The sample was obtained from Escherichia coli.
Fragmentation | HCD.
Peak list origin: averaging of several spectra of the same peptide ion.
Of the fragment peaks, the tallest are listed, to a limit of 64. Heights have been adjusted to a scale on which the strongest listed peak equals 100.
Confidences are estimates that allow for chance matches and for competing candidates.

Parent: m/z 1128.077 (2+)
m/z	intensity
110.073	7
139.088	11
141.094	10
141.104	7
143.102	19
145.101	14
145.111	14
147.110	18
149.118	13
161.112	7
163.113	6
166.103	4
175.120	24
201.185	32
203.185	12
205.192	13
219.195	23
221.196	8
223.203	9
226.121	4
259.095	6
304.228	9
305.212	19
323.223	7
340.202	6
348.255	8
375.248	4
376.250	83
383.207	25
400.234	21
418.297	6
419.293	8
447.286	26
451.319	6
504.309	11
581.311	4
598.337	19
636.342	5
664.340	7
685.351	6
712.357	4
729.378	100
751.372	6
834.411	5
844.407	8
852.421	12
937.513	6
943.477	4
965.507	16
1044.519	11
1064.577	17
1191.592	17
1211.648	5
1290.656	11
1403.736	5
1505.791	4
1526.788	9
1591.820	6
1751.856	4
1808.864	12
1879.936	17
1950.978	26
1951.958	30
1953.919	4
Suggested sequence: (+304.21)-AAGC(+57.02)STLVFTVDMPTPGAR (prob. 0.99)
PTMs: an iTRAQ 8-plex tag on the N-terminus and carbamidomethylation on C4
Elemental formula: C90[13C]7H159N26[15N]O30S2
Theoretical neutral mass: 2254.1393 Da
Share of listed intensity explained: 61%
Protein: L-lactate dehydrogenase (lldD, P33232)
Position in protein: 146-164
Species: Escherichia coli
Order not shown by the fragments: P14-T15, P16-A18
Identified fragments:
110.073	7	?
139.088	11	?
141.094	10	?
141.104	7	?
143.102	19	?
145.101	14	?
145.111	14	?
147.110	18	?
149.118	13	?
161.112	7	?
163.113	6	?
166.103	4	?
175.120	24	y1
201.185	32	?
203.185	12	?
205.192	13	?
219.195	23	?
221.196	8	?
223.203	9	?
226.121	4	int PGA
259.095	6	?
304.228	9	?
305.212	19	cleaved tag
323.223	7	?
340.202	6	?
348.255	8	a1
375.248	4	?
376.250	83	b1
383.207	25	y4-NH3
400.234	21	y4
418.297	6	?
419.293	8	a2
447.286	26	b2
451.319	6	?
504.309	11	b3
581.311	4	y6-NH3
598.337	19	y6
636.342	5	a4
664.340	7	b4
685.351	6	?
712.357	4	y7-NH3
729.378	100	y7
751.372	6	b5
834.411	5	b6-H2O
844.407	8	y8
852.421	12	b6
937.513	6	a7
943.477	4	y9
965.507	16	b7
1044.519	11	y10
1064.577	17	b8
1191.592	17	y11
1211.648	5	b9
1290.656	11	y12
1403.736	5	y13
1505.791	4	?
1526.788	9	b12
1591.820	6	y15
1751.856	4	y16
1808.864	12	y17
1879.936	17	y18
1950.978	26	?
1951.958	30	?
1953.919	4	?